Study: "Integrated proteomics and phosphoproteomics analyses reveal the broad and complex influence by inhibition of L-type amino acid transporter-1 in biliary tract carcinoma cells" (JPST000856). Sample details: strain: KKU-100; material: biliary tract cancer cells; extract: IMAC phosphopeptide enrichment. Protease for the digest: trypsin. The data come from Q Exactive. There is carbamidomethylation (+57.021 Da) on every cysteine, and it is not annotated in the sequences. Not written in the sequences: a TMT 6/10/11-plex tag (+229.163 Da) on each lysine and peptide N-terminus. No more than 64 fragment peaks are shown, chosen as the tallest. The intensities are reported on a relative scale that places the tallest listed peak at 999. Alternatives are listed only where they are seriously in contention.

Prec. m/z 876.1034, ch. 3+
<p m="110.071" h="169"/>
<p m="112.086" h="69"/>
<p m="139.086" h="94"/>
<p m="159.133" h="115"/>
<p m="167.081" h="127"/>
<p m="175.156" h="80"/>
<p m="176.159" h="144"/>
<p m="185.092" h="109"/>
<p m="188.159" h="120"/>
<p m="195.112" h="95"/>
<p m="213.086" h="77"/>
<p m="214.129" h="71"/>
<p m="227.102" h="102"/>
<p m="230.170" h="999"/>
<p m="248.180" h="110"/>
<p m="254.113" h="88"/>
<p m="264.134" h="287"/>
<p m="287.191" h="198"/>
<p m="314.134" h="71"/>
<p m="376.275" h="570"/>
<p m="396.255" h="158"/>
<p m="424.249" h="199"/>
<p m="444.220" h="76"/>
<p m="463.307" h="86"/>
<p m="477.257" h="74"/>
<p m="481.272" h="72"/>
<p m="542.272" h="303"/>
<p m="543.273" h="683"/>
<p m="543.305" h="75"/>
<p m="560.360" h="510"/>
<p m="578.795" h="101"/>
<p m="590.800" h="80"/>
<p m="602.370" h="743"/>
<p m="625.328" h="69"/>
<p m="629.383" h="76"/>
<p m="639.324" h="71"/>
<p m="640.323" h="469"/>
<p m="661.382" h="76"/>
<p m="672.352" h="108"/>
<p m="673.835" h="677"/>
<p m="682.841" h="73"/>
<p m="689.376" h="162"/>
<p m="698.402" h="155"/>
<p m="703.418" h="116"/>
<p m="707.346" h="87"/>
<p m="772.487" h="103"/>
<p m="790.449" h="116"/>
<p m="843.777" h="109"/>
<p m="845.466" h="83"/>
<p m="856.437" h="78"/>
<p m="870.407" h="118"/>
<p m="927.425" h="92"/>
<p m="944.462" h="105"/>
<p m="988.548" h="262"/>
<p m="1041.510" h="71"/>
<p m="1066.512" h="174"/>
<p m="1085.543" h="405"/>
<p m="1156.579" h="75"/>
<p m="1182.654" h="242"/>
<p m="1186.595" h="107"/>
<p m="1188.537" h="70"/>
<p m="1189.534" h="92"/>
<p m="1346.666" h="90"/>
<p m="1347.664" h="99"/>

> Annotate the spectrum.
110.07	H immonium
112.09	R-NH3 immonium
195.11	PP internal
214.13	GR internal
227.10	PE internal
230.17	cleaved tag
287.19	b1
376.28	y1
396.26	a2
424.25	b2
444.22	TEGR internal
542.27	b8(2+)
543.31	y8(2+)
590.80	b9(2+)
602.37	y3
639.32	b10(2+)
640.32	b4
673.84	b11-H3PO4(2+)
703.42	y4
790.45	y5
870.41	b6
988.55	y7
1066.51	b8-NH3
1182.65	y9
1346.67	b11-H3PO4
1347.66	b11-H3PO4 13C

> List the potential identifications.
GHTDTEGRPPS[Phospho]PPPTSTPEK
How sure: confident

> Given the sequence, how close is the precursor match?
The theoretical m/z is 876.1020, which gives an error of +1.6 ppm.

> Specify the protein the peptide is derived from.
Heat shock factor protein 1 (HSF1, Q00613), residues 353 to 372.

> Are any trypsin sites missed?
None were missed.

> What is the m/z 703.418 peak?
The peak at m/z 703.418 is y4: the last 4 residues (TPEK), charge 1+.